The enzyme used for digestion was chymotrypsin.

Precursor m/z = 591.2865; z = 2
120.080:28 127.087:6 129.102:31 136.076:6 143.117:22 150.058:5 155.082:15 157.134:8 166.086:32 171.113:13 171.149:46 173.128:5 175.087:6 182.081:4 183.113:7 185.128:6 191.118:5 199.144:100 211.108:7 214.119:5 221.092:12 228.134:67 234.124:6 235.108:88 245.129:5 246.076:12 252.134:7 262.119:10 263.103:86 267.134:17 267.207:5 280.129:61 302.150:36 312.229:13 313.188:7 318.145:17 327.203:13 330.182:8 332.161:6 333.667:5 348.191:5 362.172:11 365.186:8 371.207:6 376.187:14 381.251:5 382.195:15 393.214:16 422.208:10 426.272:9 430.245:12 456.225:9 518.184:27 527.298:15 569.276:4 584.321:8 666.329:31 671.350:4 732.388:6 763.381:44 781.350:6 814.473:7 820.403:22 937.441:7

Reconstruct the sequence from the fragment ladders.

Precursor at m/z 591.2865 and 2+, hence neutral mass 1180.558 Da.

Take water plus a proton (19.018) as the start and read the y series from the C-terminus:
y1 150.058: +131.040 = M
y3 365.186: +215.128 = tentatively K + S, order unknown
y4 422.208: +57.022 = G
y5 569.276: +147.068 = F
y6 666.329: +97.053 = P
y7 763.381: +97.052 = P
y8 820.403: +57.022 = G
Remaining mass between the last y ion and MH+: 361.16 = residues not identified by this step

b ions: N-terminus first, starting mass one proton (1.007):
b2 263.103: +262.096 = tentatively D + F, or M + M, order unknown
b3 362.172: +99.069 = V

These steps get as far as <262.096>VGPPFG<215.128>M, leaving the gaps open.

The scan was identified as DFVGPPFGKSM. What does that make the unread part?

262.096 = DF (calculated 262.095)
215.128 = KS (calculated 215.127)
Total: 1180.559 Da calculated, 1180.558 Da from the precursor.

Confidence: 0.99
Fragment annotation:
mz,ion
120.080,imm. F
150.058,y1
235.108,a2
252.134,int GPP
263.103,b2
302.150,int PFG
333.667,y6²⁺
362.172,b3
365.186,y3
382.195,y7²⁺
422.208,y4
430.245,int PFGK
527.298,int PPFGK
569.276,y5
666.329,y6
763.381,y7
820.403,y8